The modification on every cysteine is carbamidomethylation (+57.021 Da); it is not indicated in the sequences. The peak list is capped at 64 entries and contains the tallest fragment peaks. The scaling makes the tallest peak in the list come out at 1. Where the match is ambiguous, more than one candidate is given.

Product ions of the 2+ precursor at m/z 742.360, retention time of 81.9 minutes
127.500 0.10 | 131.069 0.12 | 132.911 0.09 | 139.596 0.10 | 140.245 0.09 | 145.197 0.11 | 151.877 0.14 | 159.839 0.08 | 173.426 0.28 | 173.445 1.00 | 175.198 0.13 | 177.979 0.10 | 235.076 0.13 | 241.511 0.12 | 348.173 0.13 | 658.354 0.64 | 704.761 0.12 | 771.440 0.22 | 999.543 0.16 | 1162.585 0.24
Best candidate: M[Oxidation]SSYEVLPGTVER (90%)
Molecular formula: C63H102N16O23S | Matched intensity: 28% | Backbone bonds with an ion: 4 of 12 | Protein match: Tripartite motif-containing 80 (Trim80, Q3V061) | Precursor neutral mass: 1482.705 Da
What each peak is: 235.076 (b2); 658.354 (y6); 771.440 (y7); 999.543 (y9)

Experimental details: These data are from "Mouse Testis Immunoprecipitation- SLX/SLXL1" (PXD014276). organism=Mus musculus. Testis lysate IP with SLX/SLXL1 antibody on protein A Dynabeads, on-bead trypsin digestion, C18 desalting, nano LC (C18 50 cm, 180 min gradient), Orbitrap Fusion, data-dependent CID. Proteins were digested with trypsin. Fragment ions were generated by HCD.